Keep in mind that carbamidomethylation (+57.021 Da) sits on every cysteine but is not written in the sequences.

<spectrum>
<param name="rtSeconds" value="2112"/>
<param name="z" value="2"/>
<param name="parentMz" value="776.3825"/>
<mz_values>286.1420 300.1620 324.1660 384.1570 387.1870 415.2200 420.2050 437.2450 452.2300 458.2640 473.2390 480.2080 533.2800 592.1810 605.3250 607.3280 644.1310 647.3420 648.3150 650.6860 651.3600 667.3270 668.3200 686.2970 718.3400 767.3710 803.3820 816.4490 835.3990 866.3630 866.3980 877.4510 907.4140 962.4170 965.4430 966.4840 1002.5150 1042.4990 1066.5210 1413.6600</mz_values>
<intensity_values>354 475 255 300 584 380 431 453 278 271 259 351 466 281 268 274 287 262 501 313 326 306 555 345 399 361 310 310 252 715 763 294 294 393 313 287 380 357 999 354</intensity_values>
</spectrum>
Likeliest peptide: SLGEVTVDM[Oxidation]AIGGMR (strong, 90%)
Formula: C63H110N18O23S2; Calculated mass: 1550.7433 Da; Precursor error: +4.6 ppm; Bond coverage: 6 of 14; Protein's organism: Chlamydomonas reinhardtii; Neutral mass: 1550.750 Da; Order taken from the database: S1-E4, D8-A10, G12-R15
Matched peaks: y10 1066.5210, y8 866.3980, b4 387.1870, y5 533.2800, y4 420.2050, int(VTVD) 415.2200, p-H2O²⁺ 767.3710, int(GEV) 286.1420, y9 965.4430, y13-H2O²⁺ 667.3270

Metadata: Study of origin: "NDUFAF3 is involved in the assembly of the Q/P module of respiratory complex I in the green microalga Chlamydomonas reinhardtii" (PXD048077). The sample is from Chlamydomonas reinhardtii. The study asks how mitochondrial complex I, including the ferredoxin bridge and carbonic anhydrase domain, is assembled in Chlamydomonas reinhardtii, focusing on the assembly factor NDUFAF3. Mitochondria from a strain with C-terminally 3xFLAG-tagged NDUFAF3 were used for anti-FLAG immunoprecipitations, compared with wild-type mitochondria. Protein G immunoprecipitations with or without TYKY antibodies were also run, and interacting proteins were identified by mass spectrometry. Recorded for this sample: material: purified mitochondria; extract: immunoprecipitation eluate. The enzyme used for digestion was trypsin. The mass spectrometer was Q Exactive.